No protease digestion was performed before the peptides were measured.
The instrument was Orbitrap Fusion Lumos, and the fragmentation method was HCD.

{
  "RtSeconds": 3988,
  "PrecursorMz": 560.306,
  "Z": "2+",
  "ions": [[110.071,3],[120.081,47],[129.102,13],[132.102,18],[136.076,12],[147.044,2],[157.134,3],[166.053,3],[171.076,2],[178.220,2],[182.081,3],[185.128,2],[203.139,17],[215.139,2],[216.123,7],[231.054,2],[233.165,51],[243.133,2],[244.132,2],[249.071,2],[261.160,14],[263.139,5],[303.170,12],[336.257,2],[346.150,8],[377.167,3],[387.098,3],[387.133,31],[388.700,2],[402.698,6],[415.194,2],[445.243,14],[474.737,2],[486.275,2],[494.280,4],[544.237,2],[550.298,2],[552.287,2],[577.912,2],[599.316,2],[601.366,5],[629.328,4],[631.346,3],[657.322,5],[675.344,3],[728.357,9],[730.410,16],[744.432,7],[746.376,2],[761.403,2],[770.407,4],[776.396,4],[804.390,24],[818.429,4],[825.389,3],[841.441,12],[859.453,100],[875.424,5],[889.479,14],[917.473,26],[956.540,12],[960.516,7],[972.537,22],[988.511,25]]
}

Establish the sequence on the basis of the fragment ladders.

Neutral mass 1118.597 Da (precursor m/z 560.306, 2+).

The y ladder begins at 19.018 (water plus a proton) and is read from the C-terminus:
y1 132.102: +113.084 = L/I
y2 203.139: +71.037 = A
y? 601.366: +398.227 = a stretch of undetermined residues
y? 730.410: +129.044 = E
y? 859.453: +129.043 = E
y? 972.537: +113.084 = L/I
Subtract the last y ion from the whole peptide (MH+): 147.07 = F

b series (read from the N-terminus; start 1.007, a proton):
b2 261.160: +260.153 = maybe F + L/I; order not shown
b? 675.344: +414.184 = a stretch of undetermined residues
b? 804.390: +129.046 = E
b? 917.473: +113.083 = L/I
b? 988.511: +71.038 = A
Subtract the last b ion from the whole peptide (MH+, less water): 113.08 = L/I

From b 675.344, y 601.366 and the neutral mass: 156.10 = R

The peptide assignment is FLEEREIAL, for which the calculated mass is 1118.597 Da. These steps cannot tell L from I.

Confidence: 99%
Ion assignments: 120.081 imm(F), 132.102 y1, 185.128 y2-H2O, 203.139 y2, 215.139 internal LE-CO, 233.165 a2, 243.133 internal LE, 261.160 b2, 402.698 b6(2+), 415.194 internal EER, 544.237 internal EERE, 601.366 y5, 675.344 b5, 730.410 y6, 776.396 a6, 804.390 b6, 841.441 y7-H2O, 859.453 y7, 889.479 a7, 917.473 b7, 960.516 a8, 972.537 y8, 988.511 b8